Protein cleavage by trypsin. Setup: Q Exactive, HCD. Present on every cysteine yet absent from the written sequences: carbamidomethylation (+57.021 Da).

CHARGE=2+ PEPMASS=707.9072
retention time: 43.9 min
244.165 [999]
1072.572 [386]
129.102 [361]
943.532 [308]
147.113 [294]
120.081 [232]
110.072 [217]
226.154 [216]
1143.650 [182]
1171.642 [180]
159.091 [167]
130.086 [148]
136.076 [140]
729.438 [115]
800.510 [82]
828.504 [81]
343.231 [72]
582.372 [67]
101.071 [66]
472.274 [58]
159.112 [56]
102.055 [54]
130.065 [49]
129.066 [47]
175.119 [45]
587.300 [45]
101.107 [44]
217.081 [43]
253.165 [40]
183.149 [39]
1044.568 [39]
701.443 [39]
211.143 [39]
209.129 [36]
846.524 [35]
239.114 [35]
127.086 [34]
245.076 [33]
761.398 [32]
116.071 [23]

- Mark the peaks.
  147.113: y1, 244.165: y2, 343.231: y3, 472.274: y4, 587.300: y5, 582.372: b6, 729.438: b7, 828.504: b8, 943.532: b9, 1072.572: b10, 1171.642: b11, 129.102: y1-H2O, 130.086: y1-NH3, 226.154: y2-H2O, 253.165: b2-NH3, 701.443: a7, 800.510: a8, 1143.650: a11, 217.081: internal DE-CO, 245.076: internal DE, 101.107: imm. K, 102.055: imm. E, 120.081: imm. F

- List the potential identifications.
  LRGGVVFVDEVPK (very high, 99%)

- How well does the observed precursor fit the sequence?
  The m/z calculates to 707.9063, so the error is +1.3 ppm.

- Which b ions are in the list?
  b6, b7, b8, b9, b10 and b11.